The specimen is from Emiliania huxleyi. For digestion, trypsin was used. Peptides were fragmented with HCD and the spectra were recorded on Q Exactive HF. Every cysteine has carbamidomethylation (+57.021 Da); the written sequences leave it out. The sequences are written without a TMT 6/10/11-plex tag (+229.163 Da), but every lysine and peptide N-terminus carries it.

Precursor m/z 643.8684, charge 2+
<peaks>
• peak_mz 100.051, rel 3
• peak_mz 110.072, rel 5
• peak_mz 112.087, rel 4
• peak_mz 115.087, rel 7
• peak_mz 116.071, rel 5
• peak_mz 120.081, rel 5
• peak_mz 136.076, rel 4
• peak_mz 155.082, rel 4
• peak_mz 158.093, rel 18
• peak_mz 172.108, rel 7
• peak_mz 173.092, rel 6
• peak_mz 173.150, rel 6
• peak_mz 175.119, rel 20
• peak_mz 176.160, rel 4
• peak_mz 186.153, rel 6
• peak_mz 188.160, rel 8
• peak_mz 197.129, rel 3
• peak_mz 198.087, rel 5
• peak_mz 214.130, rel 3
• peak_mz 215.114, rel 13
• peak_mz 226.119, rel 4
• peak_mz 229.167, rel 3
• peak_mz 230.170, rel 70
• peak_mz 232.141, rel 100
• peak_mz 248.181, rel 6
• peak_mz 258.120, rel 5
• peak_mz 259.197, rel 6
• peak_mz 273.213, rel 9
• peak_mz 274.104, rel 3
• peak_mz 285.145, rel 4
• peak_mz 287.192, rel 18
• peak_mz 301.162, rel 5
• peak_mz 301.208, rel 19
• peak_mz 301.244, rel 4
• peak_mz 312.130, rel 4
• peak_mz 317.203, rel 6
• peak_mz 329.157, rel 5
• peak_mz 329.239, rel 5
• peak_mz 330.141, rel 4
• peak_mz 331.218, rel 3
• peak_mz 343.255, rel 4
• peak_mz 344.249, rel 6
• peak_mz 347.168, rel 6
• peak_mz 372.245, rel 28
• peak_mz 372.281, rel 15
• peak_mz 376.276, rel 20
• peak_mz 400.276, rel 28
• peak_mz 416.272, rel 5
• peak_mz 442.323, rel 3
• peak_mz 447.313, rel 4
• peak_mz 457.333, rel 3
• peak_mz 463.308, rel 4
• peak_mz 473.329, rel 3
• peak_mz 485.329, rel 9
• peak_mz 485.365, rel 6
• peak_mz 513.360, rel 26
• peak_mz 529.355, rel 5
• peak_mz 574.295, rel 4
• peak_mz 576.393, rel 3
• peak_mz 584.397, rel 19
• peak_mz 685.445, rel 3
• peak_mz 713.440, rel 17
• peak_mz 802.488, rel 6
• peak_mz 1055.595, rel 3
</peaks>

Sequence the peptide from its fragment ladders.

Since the precursor at m/z 643.8684 has charge 2+, its neutral mass is 1285.722 Da.

y ladder from the C-terminus, baseline water + proton = 19.018:
y1 175.119: +156.101 = R
y2 232.141: +57.022 = G
y3 347.168: +115.027 = possibly D
y5 574.295: +227.127 = maybe A + R, or L/I + N, or Q + V; order not shown
From: last y ion; to: whole peptide (MH+); difference: 712.43 = a gap (residues unknown)

The b ladder begins at 1.007 (a proton) and is read from the N-terminus:
b1 287.192: +286.185 = G with the terminal +229.16
b2 400.276: +113.084 = L/I
b3 513.360: +113.084 = L/I
b4 584.397: +71.037 = A
b5 713.440: +129.043 = E
b(n) 1055.595: +342.155 = a gap (residues unknown)
Subtract the last b ion from the whole peptide (MH+, less water): 213.12 = maybe G + R, or N + V; order not shown

These singly charged ions give only part of the sequence: GLLAE{227.127}{115.027}GR. Read L as L or I.

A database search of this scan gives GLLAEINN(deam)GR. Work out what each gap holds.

227.127 Da is IN, whose residues add up to 227.127.
115.027 Da is N(deam), whose residues add up to 115.027.
Calculated mass 1285.719 Da; observed 1285.722 Da.

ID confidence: almost certain, 99%
Fragment ions:
y2	232.14
cleaved tag	230.17
b2	400.28
b3	513.36
y1	175.12
b4	584.40
b1	287.19
y1-NH3	158.09
b5	713.44
a2	372.28
y2-NH3	215.11
y3	347.17
a3	485.37
a1	259.20
y3-H2O	329.16
y5	574.30
y3-NH3	330.14
Imm-R-NH3	112.09
a5	685.45
b8	1055.60
y2-H2O	214.13